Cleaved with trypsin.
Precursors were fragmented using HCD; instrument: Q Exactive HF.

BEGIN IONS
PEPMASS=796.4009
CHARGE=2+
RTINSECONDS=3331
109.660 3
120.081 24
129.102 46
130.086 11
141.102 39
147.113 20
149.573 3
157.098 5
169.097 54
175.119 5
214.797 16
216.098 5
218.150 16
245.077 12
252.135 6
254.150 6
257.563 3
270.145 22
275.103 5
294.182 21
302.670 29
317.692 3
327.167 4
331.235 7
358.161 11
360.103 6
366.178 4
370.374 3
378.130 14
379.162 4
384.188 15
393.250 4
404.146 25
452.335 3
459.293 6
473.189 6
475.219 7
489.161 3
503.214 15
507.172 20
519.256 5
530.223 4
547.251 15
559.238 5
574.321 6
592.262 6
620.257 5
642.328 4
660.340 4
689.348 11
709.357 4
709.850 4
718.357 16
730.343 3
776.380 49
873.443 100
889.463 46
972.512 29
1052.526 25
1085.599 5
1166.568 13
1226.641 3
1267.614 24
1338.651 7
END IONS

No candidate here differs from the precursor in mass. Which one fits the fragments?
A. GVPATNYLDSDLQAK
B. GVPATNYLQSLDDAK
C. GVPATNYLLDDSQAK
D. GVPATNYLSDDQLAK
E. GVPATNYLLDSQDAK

Answer: D

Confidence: secure
Interpreted peaks:
  147.113 y1
  218.150 y2
  331.235 y3
  459.293 y4
  574.321 y5
  689.348 y6
  776.380 y7
  889.463 y8
  1052.526 y9
  1166.568 y10
  1267.614 y11
  1338.651 y12
  718.357 y13++
  157.098 b2
  254.150 b3
  130.086 y1-NH3
  709.357 y13-H2O++
  709.850 y13-NH3++
  129.102 a2
  252.135 internal-PAT-H2O
  270.145 internal-PAT
  379.162 internal-TNY
  384.188 internal-PATN
  547.251 internal-PATNY
  660.340 internal-PATNYL